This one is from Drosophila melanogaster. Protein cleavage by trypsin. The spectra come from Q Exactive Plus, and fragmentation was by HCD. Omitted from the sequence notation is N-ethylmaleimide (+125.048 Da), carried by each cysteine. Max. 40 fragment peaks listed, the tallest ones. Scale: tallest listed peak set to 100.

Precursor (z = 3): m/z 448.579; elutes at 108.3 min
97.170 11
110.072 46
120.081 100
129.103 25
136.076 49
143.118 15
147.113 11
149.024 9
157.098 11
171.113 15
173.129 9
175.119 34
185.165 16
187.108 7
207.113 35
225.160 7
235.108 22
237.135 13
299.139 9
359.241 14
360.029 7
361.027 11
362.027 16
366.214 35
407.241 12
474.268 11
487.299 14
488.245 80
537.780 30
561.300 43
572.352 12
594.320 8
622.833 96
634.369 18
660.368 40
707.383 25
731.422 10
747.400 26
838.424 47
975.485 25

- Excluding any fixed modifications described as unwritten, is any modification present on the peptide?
  No reportable modification.

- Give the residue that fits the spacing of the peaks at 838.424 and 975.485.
  A gap of 137.061 fits histidine (H), residue mass 137.059.

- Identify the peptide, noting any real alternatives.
  VGIVHMQQLYR
Estimated probability: 0.99

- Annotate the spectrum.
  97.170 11 unassigned
110.072 46 imm(H)
120.081 100 unassigned
129.103 25 a2
136.076 49 imm(Y)
143.118 15 internal GI-CO
147.113 11 unassigned
149.024 9 unassigned
157.098 11 b2
171.113 15 internal GI
173.129 9 unassigned
175.119 34 y1
185.165 16 unassigned
187.108 7 unassigned
207.113 35 unassigned
225.160 7 unassigned
235.108 22 unassigned
237.135 13 internal VH
299.139 9 unassigned
359.241 14 unassigned
360.029 7 unassigned
361.027 11 unassigned
362.027 16 unassigned
366.214 35 unassigned
407.241 12 internal GIVH
474.268 11 unassigned
487.299 14 unassigned
488.245 80 y7(2+)
537.780 30 y8(2+)
561.300 43 unassigned
572.352 12 unassigned
594.320 8 y9(2+)
622.833 96 y10(2+)
634.369 18 unassigned
660.368 40 unassigned
707.383 25 y5
731.422 10 unassigned
747.400 26 b7-H2O
838.424 47 y6
975.485 25 y7
Further peaks fit a co-eluting peptide: FSVSDIAR/2 at m/z 447.74, with 235.11 b2, 359.24 y3, 474.27 y4, 561.30 y5, 660.37 y6